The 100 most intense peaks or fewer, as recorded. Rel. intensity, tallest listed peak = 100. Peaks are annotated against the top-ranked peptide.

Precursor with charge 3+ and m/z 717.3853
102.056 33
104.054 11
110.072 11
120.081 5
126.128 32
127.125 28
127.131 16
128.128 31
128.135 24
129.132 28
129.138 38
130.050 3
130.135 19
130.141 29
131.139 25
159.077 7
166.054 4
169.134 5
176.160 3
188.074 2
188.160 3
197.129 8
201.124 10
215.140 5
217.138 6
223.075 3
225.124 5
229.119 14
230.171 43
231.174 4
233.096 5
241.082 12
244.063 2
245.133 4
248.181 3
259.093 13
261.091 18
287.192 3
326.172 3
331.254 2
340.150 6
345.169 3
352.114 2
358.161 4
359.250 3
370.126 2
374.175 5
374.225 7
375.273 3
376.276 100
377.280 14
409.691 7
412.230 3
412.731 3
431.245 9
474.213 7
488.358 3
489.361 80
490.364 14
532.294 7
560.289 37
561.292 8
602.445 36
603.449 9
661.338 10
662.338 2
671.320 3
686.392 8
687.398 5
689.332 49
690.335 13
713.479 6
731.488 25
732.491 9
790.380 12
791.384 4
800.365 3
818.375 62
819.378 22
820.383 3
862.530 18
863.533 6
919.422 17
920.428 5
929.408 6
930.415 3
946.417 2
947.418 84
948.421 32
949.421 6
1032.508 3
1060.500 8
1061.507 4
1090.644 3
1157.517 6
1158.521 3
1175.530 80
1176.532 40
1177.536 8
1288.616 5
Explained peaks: 376.276: y1, 489.361: y2, 602.445: y3, 731.488: y4, 862.530: y5, 1090.644: y7, 287.192: b1, 374.225: b2, 431.245: b3, 560.289: b4, 689.332: b5, 818.375: b6, 947.418: b7, 1060.500: b8, 1175.530: b9, 1288.616: b10, 359.250: y1-NH3, 713.479: y4-H2O, 671.320: b5-H2O, 800.365: b6-H2O, 929.408: b7-H2O, 1157.517: b9-H2O, 532.294: a4, 661.338: a5, 790.380: a6, 919.422: a7, 1032.508: a8, 201.124: int. ID-CO, 217.138: int. IM-CO, 229.119: int. ID, 233.096: int. ME-CO, 241.082: int. EE-H2O, 245.133: int. IM, 259.093: int. EE, 261.091: int. ME, 340.150: int. EID-H2O, 358.161: int. EID, 374.175: int. IME, 102.056: Imm-E, 104.054: Imm-M, 230.171: cleaved tag, 126.128: tag reporter, 127.125: tag reporter, 127.131: tag reporter, 128.128: tag reporter, 128.135: tag reporter, 129.132: tag reporter, 129.138: tag reporter, 130.135: tag reporter, 130.141: tag reporter, 131.139: tag reporter, 231.174: cleaved tag isotope, 377.280: y1 isotope, 490.364: y2 isotope, 561.292: b4 isotope, 603.449: y3 isotope, 662.338: a5 isotope, 690.335: b5 isotope, 732.491: y4 isotope, 791.384: a6 isotope, 819.378: b6 isotope, 820.383: b6 2nd isotope, 863.533: y5 isotope, 920.428: a7 isotope, 930.415: b7-H2O isotope, 948.421: b7 isotope, 949.421: b7 2nd isotope, 1061.507: b8 isotope, 1158.521: b9-H2O isotope, 1176.532: b9 isotope, 1177.536: b9 2nd isotope
Ranked matches:
* [TMT6plex]-GSGEEEEIDIMELLK[TMT6plex]: 0.99
Elemental formula: C87[13C]8H158N18[15N]2O33S; Precursor error: +5.1 ppm; Share of listed intensity explained: 92%; Bond coverage: 14 of 14; Protein: Titin (Ttn, A2ASS6); Location: 9458-9472; Protein's organism: Mus musculus

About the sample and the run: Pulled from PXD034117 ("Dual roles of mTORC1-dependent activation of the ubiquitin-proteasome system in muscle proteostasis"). The sample derives from Mus musculus. Recorded for this sample: material: skeletal muscle. Proteins were digested with trypsin. Data acquired on Q Exactive HF.